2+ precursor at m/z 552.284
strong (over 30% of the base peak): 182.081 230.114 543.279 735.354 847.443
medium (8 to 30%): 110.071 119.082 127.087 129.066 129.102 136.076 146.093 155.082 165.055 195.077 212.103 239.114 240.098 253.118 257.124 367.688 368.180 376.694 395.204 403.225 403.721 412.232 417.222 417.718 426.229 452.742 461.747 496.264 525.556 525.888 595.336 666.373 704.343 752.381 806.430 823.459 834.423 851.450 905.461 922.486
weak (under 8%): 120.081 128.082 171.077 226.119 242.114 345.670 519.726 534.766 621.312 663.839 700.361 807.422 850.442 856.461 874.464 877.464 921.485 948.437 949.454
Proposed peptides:
* QQPRQNVAY | very high
Theoretical neutral mass: 1102.5520 Da; Protein: Receptor-interacting serine/threonine-protein kinase 1 (RIPK1, Q13546); Position in protein: 397-405; Organism: Homo sapiens; Order not shown by the fragments: P3-N6
Interpreted peaks: Imm-Y (136.076), y1 (182.081), internal QP (226.119), b2-H2O (239.114), b2-NH3 (240.098), y2 (253.118), b2 (257.124), b6-H2O^2+ (367.688), b6-NH3^2+ (368.180), b6^2+ (376.694), b7-H2O^2+ (417.222), b7-NH3^2+ (417.718), b7^2+ (426.229), b8-H2O^2+ (452.742), b8^2+ (461.747), internal PRQN (496.264), prec-H2O^2+ (543.279), b5-NH3 (621.312), internal PRQNVA (666.373), b6-NH3 (735.354), b6 (752.381), a7 (823.459), b7-NH3 (834.423), y7 (847.443), b7 (851.450), b8-NH3 (905.461), b8 (922.486)

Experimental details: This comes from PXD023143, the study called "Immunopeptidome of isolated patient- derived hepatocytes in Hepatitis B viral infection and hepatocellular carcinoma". Organism: Homo sapiens. Conditions of this sample: extract: HLA-I bound peptides (immunoprecipitation). Enzyme field: none; sample not digested. The spectra come from Orbitrap Fusion Lumos, and fragmentation was by HCD.